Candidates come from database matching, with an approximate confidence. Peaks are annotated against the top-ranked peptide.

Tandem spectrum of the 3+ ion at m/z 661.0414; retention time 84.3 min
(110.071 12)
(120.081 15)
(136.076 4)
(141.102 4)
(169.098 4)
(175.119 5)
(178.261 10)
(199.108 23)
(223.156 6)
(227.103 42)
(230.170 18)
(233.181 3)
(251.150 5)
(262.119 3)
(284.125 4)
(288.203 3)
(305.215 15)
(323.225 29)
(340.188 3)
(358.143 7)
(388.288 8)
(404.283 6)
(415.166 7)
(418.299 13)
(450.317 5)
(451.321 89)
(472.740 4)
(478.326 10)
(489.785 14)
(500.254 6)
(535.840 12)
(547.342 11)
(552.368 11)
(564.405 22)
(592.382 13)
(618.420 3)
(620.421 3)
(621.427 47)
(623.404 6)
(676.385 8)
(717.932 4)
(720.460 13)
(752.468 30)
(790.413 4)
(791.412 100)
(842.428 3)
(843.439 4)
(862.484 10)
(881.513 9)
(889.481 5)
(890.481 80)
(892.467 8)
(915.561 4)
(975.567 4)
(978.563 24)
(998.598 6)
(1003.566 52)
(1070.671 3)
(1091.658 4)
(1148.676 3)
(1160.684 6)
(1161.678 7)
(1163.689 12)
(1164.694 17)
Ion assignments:
- y1, 451.321
- y2, 564.405
- y3, 621.427
- y4, 752.468
- y5, 881.513
- y6, 978.563
- y6^2, 489.785
- b1, 418.299
- b2, 547.342
- b3, 676.385
- b4, 791.412
- b5, 890.481
- b6, 1003.566
- a5, 862.484
- a6, 975.567
- internal PE-CO, 199.108
- internal PE, 227.103
- internal LPE, 340.188
- internal PEM, 358.143
- internal PEMG, 415.166
- whole tag, 305.215
Peptide call: [TMTpro]-LEEDVLPEMGIK[TMTpro] (confidence 90%)
Modified residues: a TMTpro tag on the N-terminus and a TMTpro tag on K12 | Elemental formula: C76[13C]14H151N15[15N]4O27S | Theoretical neutral mass: 1980.1099 Da | Precursor error: -3.8 ppm | Share of listed intensity explained: 66% | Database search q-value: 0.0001 | Protein match: Serine protease inhibitor A3K (Serpina3k, P07759) | Neutral mass: 1980.102 Da | Order not fixed by the main ion series: none

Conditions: The sample is from Mus musculus. Experimental condition: material: heart. The digesting enzyme was trypsin. Fragmentation was carried out by HCD, with Orbitrap Fusion Lumos as the instrument.